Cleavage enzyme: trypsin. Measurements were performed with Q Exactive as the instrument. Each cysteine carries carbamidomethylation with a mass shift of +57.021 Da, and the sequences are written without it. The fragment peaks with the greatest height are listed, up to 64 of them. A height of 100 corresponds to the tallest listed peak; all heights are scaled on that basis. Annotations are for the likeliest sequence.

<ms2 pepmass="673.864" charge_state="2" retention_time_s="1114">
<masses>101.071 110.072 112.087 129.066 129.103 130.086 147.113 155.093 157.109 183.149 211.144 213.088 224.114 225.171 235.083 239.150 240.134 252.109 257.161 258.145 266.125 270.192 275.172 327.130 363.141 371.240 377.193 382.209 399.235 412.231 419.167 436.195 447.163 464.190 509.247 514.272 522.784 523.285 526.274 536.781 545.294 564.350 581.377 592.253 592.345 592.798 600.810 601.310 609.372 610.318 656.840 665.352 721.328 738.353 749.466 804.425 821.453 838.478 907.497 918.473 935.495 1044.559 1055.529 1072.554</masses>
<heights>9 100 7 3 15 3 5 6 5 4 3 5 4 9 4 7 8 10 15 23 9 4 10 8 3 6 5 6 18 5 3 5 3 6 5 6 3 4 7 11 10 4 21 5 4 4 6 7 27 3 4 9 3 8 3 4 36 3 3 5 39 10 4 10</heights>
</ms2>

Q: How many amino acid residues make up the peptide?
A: Its length is 11 residues.

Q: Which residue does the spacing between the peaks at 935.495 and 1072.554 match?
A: The two peaks differ by 137.059; this matches histidine (H), residue mass 137.059.

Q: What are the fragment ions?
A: 147.11 = y1 +K, 275.17 = y2 +Q, 412.23 = y3 +H, 526.27 = y4 +N, 738.35 = y6 +PD, 270.19 = b2 +RI, 399.24 = b3 +E, 609.37 = b5 +PI, 821.45 = b7 +PD, 935.50 = b8 +N, 1072.55 = b9 +H, 536.78 = b9++, 600.81 = b10++ +Q, 129.10 = y1-H2O, 130.09 = y1-NH3, 257.16 = y2-H2O, 258.15 = y2-NH3, 509.25 = y4-NH3, 721.33 = y6-NH3, 382.21 = b3-NH3, 592.35 = b5-NH3, 804.43 = b7-NH3, 918.47 = b8-NH3, 1055.53 = b9-NH3, 371.24 = a3, 581.38 = a5, 907.50 = a8, 1044.56 = a9, 665.35 = p-NH3++, 183.15 = internal-PI-CO, 211.14 = internal-PI, 213.09 = internal-PD, 224.11 = internal-NH-CO, 252.11 = internal-NH, 266.13 = internal-HQ, 327.13 = internal-PDN, 464.19 = internal-PDNH, 101.07 = imm(Q), 110.07 = imm(H), 112.09 = imm(R-NH3), 601.31 = b10++ isotope

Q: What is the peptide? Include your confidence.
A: RIEPIPDNHQK
Chance of being right: 0.99

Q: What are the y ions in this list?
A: y1, y2, y3, y4 and y6.

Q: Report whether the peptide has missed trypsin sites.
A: Count: 1. Location: after R1.

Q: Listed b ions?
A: b2, b3, b5, b7, b8, b9 and b10.